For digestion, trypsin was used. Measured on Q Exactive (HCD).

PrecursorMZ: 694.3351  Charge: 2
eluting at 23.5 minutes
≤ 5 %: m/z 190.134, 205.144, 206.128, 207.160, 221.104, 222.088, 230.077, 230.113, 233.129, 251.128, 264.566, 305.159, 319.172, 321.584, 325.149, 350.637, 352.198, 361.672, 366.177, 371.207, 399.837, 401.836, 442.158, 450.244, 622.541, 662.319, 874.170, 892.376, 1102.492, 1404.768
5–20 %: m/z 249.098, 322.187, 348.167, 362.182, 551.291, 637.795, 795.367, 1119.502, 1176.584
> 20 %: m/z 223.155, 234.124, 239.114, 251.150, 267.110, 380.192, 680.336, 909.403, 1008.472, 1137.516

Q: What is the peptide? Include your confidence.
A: LHEVNDETQFR [near certain]

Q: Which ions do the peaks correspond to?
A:
223.16: a2
230.08: internal ND
230.11: internal TQ
239.11: internal HE-CO
249.10: internal HE-H2O
251.15: b2
267.11: internal HE
305.16: y2-NH3
322.19: y2
348.17: internal HEV-H2O
352.20: a3
362.18: b3-H2O
366.18: internal HEV
380.19: b3
450.24: y3
551.29: y4
637.80: y10²⁺
662.32: y5-H2O
680.34: y5
795.37: y6
892.38: y7-NH3
909.40: y7
1008.47: y8
1119.50: y9-H2O
1137.52: y9

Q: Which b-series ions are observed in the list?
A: b2 and b3.

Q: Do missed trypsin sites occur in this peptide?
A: No missed cleavages.